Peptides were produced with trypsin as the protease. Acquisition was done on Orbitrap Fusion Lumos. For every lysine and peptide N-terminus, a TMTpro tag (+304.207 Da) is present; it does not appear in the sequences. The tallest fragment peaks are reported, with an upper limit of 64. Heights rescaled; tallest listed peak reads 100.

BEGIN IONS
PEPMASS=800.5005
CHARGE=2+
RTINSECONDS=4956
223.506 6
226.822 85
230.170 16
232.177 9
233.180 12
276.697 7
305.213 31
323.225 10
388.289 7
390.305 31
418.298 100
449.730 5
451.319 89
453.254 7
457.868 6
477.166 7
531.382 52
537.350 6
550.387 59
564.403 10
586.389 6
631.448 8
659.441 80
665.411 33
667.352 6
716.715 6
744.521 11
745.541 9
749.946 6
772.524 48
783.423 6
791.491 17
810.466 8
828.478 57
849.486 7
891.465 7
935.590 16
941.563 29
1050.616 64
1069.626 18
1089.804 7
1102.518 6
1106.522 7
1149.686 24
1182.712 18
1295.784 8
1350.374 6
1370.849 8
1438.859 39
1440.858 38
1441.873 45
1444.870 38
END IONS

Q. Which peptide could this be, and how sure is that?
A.
- LLQIYDVK | 0.99

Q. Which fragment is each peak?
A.
305.213  tag ion
390.305  a1
418.298  b1
451.319  y1
531.382  b2
550.387  y2
631.448  a3
659.441  b3
665.411  y3
772.524  b4
791.491  parent-18(2+)
810.466  y4-18
828.478  y4
935.590  b5
941.563  y5
1050.616  b6
1069.626  y6
1149.686  b7
1182.712  y7